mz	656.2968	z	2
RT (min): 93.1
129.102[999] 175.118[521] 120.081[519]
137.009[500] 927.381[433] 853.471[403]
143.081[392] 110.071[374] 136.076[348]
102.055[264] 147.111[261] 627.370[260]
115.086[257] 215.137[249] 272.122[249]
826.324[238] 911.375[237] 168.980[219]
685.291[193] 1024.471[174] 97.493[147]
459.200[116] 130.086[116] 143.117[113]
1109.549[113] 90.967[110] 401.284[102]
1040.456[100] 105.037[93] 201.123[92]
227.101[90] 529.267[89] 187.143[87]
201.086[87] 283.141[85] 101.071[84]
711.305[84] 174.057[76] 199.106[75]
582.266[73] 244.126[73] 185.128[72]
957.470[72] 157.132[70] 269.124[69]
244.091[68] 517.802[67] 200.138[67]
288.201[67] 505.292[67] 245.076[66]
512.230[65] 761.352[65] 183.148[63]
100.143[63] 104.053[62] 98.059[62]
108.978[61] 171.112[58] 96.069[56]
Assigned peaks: {"175.118": "y1 +R", "582.266": "y4 +EFM", "711.305": "y5 +E", "826.324": "y6 +D", "927.381": "y7 +T", "1040.456": "y8 +L", "143.081": "b2 +AA", "272.122": "b3 +E", "512.230": "y8-NH3++", "115.086": "a2", "244.126": "a3", "102.055": "imm(E)", "104.053": "imm(M)", "120.081": "imm(F)"}
Possible identities:
- AAELTDEEFMR | confident
PTMs: none | Elemental formula: C55H86N14O21S | Monoisotopic mass: 1310.5813 Da | Neutral mass: 1310.579 Da | Order not shown by the fragments: E8-M10

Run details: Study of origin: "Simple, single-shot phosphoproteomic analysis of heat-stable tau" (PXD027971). Species listed for the study: Macaca mulatta and Rattus norvegicus. The sample: material: dorsolateral prefrontal cortex; time: 25.3 years of age; age group: aged; extract: heat-stable fraction, total lysate (unenriched). Proteolysis was carried out with trypsin. Spectra were acquired on Q Exactive.